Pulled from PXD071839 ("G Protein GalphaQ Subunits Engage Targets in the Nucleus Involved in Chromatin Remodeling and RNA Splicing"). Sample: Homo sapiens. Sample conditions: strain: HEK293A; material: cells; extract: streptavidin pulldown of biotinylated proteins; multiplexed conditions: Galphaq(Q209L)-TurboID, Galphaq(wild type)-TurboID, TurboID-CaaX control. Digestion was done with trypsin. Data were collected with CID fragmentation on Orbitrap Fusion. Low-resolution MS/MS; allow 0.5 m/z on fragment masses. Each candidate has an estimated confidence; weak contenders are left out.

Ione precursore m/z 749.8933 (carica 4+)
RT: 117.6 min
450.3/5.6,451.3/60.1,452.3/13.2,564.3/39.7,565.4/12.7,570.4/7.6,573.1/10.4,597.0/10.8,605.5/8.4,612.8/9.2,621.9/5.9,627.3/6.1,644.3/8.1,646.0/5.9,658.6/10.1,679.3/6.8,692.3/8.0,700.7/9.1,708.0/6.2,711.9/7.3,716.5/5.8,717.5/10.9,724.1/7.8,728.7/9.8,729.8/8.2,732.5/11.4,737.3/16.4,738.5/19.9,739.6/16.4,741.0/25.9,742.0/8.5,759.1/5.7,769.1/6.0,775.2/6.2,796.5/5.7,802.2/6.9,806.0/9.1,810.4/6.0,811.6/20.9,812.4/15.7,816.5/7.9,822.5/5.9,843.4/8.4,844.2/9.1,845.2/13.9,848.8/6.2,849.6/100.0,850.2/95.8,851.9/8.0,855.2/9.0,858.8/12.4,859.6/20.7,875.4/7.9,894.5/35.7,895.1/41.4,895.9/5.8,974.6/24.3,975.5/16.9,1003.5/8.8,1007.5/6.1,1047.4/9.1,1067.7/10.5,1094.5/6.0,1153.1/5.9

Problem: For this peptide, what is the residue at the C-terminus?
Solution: The residue is lysine (K).

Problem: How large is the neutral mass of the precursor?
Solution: Result 2995.544 Da; calc: (m/z − 1.00728) × 4.

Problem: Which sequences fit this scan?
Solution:
  [TMTpro]-ALSAVHSPTFC[Carbamidomethyl]QLAC[Carbamidomethyl]GQDGQLK[TMTpro] (prob. 99%)

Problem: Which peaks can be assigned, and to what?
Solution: 850.2 -> b(13)-H2O(2+) | 451.3 -> y(1) | 564.3 -> y(2) | 894.5 -> b(14)(2+) | 974.6 -> b(15)(2+) or y(6)-H2O | 738.5 -> b(11)(2+) | 452.3 -> y(1)+i | 565.4 -> y(2)+i | 732.5 -> y(4)-NH3 | 1067.7 -> b(8) | 658.6 -> b(10)(2+) | 1003.5 -> b(16)(2+) | 605.5 -> y(8)(2+) | 1153.1 -> b(19)(2+)

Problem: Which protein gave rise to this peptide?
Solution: Ribonucleoprotein PTB-binding 1 (RAVER1, Q8IY67), residues 241 to 262.